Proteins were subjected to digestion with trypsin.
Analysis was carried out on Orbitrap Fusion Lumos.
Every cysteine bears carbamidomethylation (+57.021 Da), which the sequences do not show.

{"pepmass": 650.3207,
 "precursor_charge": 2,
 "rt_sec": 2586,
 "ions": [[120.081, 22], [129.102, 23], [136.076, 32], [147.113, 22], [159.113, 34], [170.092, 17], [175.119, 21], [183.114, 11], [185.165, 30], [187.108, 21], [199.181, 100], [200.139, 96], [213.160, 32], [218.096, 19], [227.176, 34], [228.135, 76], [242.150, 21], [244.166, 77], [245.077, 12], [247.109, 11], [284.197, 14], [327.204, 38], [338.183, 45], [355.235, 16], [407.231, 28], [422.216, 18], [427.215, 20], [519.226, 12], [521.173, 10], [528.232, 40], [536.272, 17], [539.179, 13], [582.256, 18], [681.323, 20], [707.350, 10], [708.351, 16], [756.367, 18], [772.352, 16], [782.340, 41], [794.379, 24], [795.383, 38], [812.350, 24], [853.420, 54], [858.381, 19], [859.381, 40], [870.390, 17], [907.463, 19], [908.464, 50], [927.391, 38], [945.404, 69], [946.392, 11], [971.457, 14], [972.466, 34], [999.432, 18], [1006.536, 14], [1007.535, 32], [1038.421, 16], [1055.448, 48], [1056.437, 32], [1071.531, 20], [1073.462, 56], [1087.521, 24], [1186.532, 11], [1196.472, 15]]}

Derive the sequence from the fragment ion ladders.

Neutral precursor mass: 1298.627 Da, from m/z 650.3207 at charge 2+.

y ladder (C-terminus first), start = water + proton (19.018):
y1 147.113: +128.095 = K
y2 244.166: +97.053 = P
y(n) 782.340: +538.174 = an unassigned stretch
y(n) 945.404: +163.064 = Y
y(n) 1073.462: +128.058 = Q
Remainder from the last y ion to MH+: 226.17 = perhaps L/I + L/I

b ladder, starting at 1.007 for a proton, read from the N-terminus:
b2 227.176: +226.169 = perhaps L/I + L/I
b3 355.235: +128.059 = Q

That gives <226.169>QY<538.174>PK; these steps do not settle the rest.

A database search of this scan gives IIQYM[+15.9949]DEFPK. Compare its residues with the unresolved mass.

The gap of 226.169 is II, calculated 226.168.
The gap of 538.174 is M[+15.9949]DEF, calculated 538.173.
Peptide mass: 1298.622 Da (calculated).

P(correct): 0.85
Close rivals: IIQYMDEFP[+15.9949]K [0.15]
Peak labels, assuming the first: a2 at 199.181, y2 at 244.166, y7 at 945.404, y8 at 1073.462, y8-H2O at 1055.448, y6 at 782.340, y8-H2O++ at 528.232, y7-H2O at 927.391, b2 at 227.176, y8-NH3 at 1056.437, immonium Y at 136.076, y1-H2O at 129.102, immonium F at 120.081, y1 at 147.113, b3 at 355.235, int(M[+15.9949]DEF) at 539.179